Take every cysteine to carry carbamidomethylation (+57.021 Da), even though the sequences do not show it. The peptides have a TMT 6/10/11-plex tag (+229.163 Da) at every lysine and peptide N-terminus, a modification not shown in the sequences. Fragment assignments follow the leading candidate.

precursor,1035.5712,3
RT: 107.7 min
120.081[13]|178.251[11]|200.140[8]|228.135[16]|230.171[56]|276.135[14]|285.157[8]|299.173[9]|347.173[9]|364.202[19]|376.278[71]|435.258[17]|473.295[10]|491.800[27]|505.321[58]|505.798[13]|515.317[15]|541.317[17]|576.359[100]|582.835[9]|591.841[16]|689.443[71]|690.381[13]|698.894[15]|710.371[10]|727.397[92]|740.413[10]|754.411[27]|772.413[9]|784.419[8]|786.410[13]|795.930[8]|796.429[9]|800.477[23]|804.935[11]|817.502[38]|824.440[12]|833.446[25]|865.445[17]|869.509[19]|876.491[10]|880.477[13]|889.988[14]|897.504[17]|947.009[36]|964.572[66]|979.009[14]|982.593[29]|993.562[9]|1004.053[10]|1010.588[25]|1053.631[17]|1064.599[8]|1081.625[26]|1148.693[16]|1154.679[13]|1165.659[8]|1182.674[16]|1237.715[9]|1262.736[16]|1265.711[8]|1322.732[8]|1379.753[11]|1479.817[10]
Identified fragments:
  576.359 y3
  727.397 b4
  689.443 y4
  376.278 y1
  964.572 y6
  505.321 y2
  230.171 tag ion
  817.502 y5
  982.593 a7
  1081.625 b8
  1010.588 b7
  800.477 y5-NH3
  364.202 b4(2+)
  869.509 a6
  541.317 b8(2+)
  865.445 b15(2+)
  1053.631 a8
  897.504 b6
  228.135 int. LN
  1148.693 y8
  1262.736 y9
  591.841 b9(2+)
  1182.674 b9
  515.317 b2
  979.009 b17(2+)
  276.135 int. FQ
  1154.679 a9
  786.410 b13(2+)
  880.477 b6-NH3
  505.798 b7(2+)
  120.081 F immonium
  1379.753 b12-CH4SO
  710.371 b4-NH3
  347.173 int. AFQ
  993.562 b7-NH3
  299.173 int. NLA
  582.835 b9-H2O(2+)
  1265.711 b10-CH4SO
  784.419 b5
  200.140 int. LN-CO
  1322.732 b11-CH4SO
  285.157 int. GLN
  1064.599 b8-NH3
First choice: ERPDGIIATM[Oxidation]GGQTGLNLAFQLAEK
Confidence: 99%
PTMs: oxidation on M10 | Chemical formula: C130[13C]8H228N34[15N]2O42S | Intensity explained: 78% | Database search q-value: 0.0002 | Protein's organism: Desulfitobacterium hafniense | Order not fixed by the main ion series: E1-R2, P3-D4, M10-Q13, T14-G15, L18-A19

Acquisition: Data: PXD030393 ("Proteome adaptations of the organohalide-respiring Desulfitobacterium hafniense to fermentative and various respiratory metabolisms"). Sample species: Desulfitobacterium hafniense DCB-2. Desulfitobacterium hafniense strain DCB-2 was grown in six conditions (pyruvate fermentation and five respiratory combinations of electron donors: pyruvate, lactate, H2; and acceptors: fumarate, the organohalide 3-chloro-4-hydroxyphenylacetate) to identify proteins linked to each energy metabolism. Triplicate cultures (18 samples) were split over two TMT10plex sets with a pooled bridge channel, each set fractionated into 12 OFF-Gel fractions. Recorded for this sample: strain: DCB-2; material: cells; extract: OFF-Gel peptide fraction; fraction: 02. Protease: trypsin. The spectra come from Orbitrap Fusion Lumos, and fragmentation was by HCD.